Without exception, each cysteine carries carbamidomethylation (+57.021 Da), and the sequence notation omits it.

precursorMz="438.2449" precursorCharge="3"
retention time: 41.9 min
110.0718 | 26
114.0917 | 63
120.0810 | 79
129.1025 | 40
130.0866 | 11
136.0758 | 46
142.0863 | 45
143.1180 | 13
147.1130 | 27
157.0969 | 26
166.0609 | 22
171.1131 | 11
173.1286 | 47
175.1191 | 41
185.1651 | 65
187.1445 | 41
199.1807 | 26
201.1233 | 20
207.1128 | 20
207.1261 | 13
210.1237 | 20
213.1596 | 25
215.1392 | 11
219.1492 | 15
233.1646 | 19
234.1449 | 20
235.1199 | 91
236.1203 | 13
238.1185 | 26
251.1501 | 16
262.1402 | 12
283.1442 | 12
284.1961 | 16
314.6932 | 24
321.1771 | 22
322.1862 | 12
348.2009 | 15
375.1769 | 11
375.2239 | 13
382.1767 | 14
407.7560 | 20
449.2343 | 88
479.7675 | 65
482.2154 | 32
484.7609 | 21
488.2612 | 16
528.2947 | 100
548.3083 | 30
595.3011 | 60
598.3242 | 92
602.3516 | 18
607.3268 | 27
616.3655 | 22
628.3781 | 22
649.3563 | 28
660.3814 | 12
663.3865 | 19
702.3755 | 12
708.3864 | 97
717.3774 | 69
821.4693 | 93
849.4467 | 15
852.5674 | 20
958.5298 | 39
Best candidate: VGTPHLLICFR (very strong)
Mass error: +0.5 ppm; Explained intensity: 40%; Backbone bonds with an ion: 10 of 10; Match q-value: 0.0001; From protein: Ku domain-containing protein (PSYICH_LOCUS2969, A0A9P0CL93); Location: 204-214; Species: Psylliodes chrysocephalus; Measured neutral mass: 1311.713 Da
Fragment matches:
110.0718 | 26 <imm(H)>
114.0917 | 63 <unassigned>
120.0810 | 79 <imm(F)>
129.1025 | 40 <a2>
130.0866 | 11 <unassigned>
136.0758 | 46 <unassigned>
142.0863 | 45 <unassigned>
143.1180 | 13 <unassigned>
147.1130 | 27 <unassigned>
157.0969 | 26 <b2>
166.0609 | 22 <unassigned>
171.1131 | 11 <unassigned>
173.1286 | 47 <unassigned>
175.1191 | 41 <y1>
185.1651 | 65 <unassigned>
187.1445 | 41 <unassigned>
199.1807 | 26 <unassigned>
201.1233 | 20 <unassigned>
207.1128 | 20 <unassigned>
207.1261 | 13 <unassigned>
210.1237 | 20 <unassigned>
213.1596 | 25 <unassigned>
215.1392 | 11 <unassigned>
219.1492 | 15 <unassigned>
233.1646 | 19 <unassigned>
234.1449 | 20 <unassigned>
235.1199 | 91 <unassigned>
236.1203 | 13 <unassigned>
238.1185 | 26 <unassigned>
251.1501 | 16 <unassigned>
262.1402 | 12 <unassigned>
283.1442 | 12 <unassigned>
284.1961 | 16 <unassigned>
314.6932 | 24 <unassigned>
321.1771 | 22 <unassigned>
322.1862 | 12 <y2>
348.2009 | 15 <PHL internal>
375.1769 | 11 <unassigned>
375.2239 | 13 <unassigned>
382.1767 | 14 <unassigned>
407.7560 | 20 <unassigned>
449.2343 | 88 <unassigned>
479.7675 | 65 <y7^2>
482.2154 | 32 <y3>
484.7609 | 21 <unassigned>
488.2612 | 16 <unassigned>
528.2947 | 100 <y8^2>
548.3083 | 30 <unassigned>
595.3011 | 60 <y4>
598.3242 | 92 <y10-H2O^2>
602.3516 | 18 <unassigned>
607.3268 | 27 <y10^2>
616.3655 | 22 <unassigned>
628.3781 | 22 <unassigned>
649.3563 | 28 <unassigned>
660.3814 | 12 <unassigned>
663.3865 | 19 <unassigned>
702.3755 | 12 <unassigned>
708.3864 | 97 <y5>
717.3774 | 69 <unassigned>
821.4693 | 93 <y6>
849.4467 | 15 <unassigned>
852.5674 | 20 <unassigned>
958.5298 | 39 <y7>

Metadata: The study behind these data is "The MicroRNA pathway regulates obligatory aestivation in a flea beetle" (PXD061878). Species: Psylliodes chrysocephalus. Conditions of this sample: material: whole body, adult females (pool of 4). Enzyme used for proteolysis: trypsin. Spectra from Q Exactive, fragmentation method HCD.